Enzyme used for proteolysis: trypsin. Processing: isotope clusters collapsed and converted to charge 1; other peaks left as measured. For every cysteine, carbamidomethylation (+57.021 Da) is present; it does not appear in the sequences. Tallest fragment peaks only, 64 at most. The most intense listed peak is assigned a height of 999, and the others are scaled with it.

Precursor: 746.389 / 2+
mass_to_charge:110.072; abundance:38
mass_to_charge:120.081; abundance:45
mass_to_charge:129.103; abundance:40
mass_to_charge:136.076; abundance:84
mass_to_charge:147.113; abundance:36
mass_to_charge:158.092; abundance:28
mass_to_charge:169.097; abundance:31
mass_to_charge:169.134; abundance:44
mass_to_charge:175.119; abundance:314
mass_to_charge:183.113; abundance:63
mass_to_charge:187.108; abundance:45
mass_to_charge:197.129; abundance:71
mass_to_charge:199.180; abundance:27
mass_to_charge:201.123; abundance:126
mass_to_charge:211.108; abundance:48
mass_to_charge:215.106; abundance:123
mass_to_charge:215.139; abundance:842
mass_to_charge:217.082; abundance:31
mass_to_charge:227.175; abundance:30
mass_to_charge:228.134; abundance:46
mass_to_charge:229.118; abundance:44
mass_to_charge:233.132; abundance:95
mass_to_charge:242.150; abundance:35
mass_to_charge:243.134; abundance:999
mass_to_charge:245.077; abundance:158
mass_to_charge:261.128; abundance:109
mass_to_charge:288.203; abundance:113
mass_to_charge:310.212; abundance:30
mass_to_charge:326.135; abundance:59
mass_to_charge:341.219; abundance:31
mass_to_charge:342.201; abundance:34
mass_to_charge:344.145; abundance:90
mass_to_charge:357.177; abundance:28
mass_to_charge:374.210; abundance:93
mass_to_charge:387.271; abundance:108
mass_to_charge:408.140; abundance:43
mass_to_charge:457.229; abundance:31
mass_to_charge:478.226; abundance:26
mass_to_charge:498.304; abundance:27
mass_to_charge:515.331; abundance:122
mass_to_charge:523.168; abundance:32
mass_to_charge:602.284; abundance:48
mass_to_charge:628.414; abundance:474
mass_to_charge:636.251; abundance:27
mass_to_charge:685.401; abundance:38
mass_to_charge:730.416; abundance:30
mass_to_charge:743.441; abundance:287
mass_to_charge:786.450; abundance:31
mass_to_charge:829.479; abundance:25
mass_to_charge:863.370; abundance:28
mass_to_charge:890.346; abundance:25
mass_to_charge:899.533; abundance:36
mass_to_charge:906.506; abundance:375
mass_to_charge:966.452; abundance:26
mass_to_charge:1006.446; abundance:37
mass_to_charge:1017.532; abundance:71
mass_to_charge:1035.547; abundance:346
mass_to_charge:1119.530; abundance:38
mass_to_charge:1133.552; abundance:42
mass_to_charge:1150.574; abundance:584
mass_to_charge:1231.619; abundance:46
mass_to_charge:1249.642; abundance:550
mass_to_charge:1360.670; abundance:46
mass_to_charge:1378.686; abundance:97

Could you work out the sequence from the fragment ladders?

The 2+ precursor ion, m/z 746.389, has neutral mass 1490.763 Da.

Reading from the C-terminal end, the y series starts at water plus a proton (19.018):
y1 175.119: +156.101 = R
y2 288.203: +113.084 = L/I
y3 387.271: +99.068 = V
y4 515.331: +128.060 = Q
y5 628.414: +113.083 = L/I
y6 743.441: +115.027 = D
y7 906.506: +163.065 = Y
y8 1035.547: +129.041 = E
y9 1150.574: +115.027 = D
y10 1249.642: +99.068 = V
y11 1378.686: +129.044 = E
Last y -> MH+ (whole peptide): 113.08 = L/I

b series | from N-terminus | start H+ (1.007):
b2 243.134: +242.127 = tentatively E + L/I, or K + N, order unknown
b3 342.201: +99.067 = V
b4 457.229: +115.028 = D

IEVDEYDLQVIR matches; calculated mass 1490.762 Da. These steps cannot tell L from I.

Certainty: confident
Annotated peaks:
136.076,Imm-Y
158.092,y1-NH3
175.119,y1
201.123,int(EV-CO)
211.108,int(EV-H2O)
215.139,a2
217.082,int(DE-CO)
228.134,int(QV)
229.118,int(EV)
242.150,int(LQ)
243.134,b2
245.077,int(DE)
288.203,y2
326.135,int(EVD-H2O)
341.219,int(LQV)
342.201,b3
344.145,int(EVD)
357.177,int(DLQ)
387.271,y3
408.140,int(DEY)
457.229,b4
498.304,y4-NH3
515.331,y4
523.168,int(DEYD)
628.414,y5
743.441,y6
906.506,y7
1017.532,y8-H2O
1035.547,y8
1133.552,y9-NH3
1150.574,y9
1249.642,y10
1360.670,y11-H2O
1378.686,y11